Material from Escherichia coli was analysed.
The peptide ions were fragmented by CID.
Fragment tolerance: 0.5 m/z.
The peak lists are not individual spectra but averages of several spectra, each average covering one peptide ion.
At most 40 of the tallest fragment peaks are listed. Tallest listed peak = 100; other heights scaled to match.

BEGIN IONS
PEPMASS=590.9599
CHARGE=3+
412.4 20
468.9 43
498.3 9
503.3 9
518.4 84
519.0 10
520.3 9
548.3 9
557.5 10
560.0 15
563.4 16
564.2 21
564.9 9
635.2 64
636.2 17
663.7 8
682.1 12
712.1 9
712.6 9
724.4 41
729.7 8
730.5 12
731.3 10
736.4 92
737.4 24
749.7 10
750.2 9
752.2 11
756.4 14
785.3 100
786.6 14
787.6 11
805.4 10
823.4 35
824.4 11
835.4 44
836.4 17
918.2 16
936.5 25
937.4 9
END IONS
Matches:
1) M(+15.99)FTGSIVAIVTPM(+15.99)DEK [good]
Mods: oxidation on M1 and oxidation on M13
Bonds covered: 4 of 15
Source protein: 4-hydroxy-tetrahydrodipicolinate synthase (dapA, P0A6L2)
Annotated peaks: 412.4 = b8(2+), 468.9 = b9(2+), 518.4 = b10(2+), 560.0 = y10(2+) or b11-18(2+), 635.2 = y5, 636.2 = y5 M+1, 724.4 = a7, 736.4 = y6, 737.4 = y6 M+1, 805.4 = b8-18, 823.4 = b8, 824.4 = b8 M+1, 835.4 = y7, 836.4 = y7 M+1, 936.5 = b9, 937.4 = b9 M+1